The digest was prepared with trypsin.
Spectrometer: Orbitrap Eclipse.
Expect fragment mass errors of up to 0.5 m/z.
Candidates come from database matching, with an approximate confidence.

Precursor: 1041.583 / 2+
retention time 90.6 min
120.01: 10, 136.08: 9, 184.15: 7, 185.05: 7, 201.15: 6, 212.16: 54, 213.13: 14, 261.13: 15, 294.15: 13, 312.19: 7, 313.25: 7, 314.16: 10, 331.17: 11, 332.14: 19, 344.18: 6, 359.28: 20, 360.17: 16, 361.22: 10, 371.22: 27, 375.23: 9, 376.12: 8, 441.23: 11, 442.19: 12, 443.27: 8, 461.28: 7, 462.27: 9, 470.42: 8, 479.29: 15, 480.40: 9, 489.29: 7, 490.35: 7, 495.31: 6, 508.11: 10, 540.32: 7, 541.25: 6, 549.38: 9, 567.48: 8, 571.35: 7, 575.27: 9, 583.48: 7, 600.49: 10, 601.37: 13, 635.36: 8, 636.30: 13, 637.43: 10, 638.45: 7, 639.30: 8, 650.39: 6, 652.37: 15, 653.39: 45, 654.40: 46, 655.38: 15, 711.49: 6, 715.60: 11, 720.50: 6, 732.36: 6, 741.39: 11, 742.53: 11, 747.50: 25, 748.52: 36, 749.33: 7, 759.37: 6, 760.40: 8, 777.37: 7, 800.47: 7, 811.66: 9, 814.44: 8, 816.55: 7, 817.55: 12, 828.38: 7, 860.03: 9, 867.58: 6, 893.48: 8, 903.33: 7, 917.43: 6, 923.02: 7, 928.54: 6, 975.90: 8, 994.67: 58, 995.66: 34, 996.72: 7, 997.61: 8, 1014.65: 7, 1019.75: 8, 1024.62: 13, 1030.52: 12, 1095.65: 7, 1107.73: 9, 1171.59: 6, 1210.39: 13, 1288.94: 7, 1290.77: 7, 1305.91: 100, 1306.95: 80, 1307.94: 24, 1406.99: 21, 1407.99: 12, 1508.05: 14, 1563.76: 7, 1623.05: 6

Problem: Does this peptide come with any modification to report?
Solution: No, there is none to report.

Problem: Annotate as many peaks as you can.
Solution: 261.13 (b2), 314.16 (b3-H2O), 332.14 (b3), 371.22 (y3), 461.28 (b4), 470.42 (y4), 575.27 (b5), 583.48 (y5), 653.39 (y12^2), 711.49 (y6), 759.37 (b7-H2O), 760.40 (b7-NH3), 777.37 (b7), 811.66 (y15^2), 994.67 (y9), 995.66 (y9 13C), 1107.73 (y10), 1288.94 (y12-NH3), 1305.91 (y12), 1306.95 (y12 13C), 1406.99 (y13), 1407.99 (y13 13C), 1508.05 (y14)

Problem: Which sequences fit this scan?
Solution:
* FLAENTTPTLPSVQLVPRV: secure, 99%

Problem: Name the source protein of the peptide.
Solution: Uncharacterized protein (TGME49_273640, S8F596), residues 540 to 558.

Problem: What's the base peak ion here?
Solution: m/z 1305.91 is identified as y12, representing the last 12 residues (PTLPSVQLVPRV), charge 1+.

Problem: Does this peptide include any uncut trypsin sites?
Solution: Cleavage was missed after R18, for a total of 1.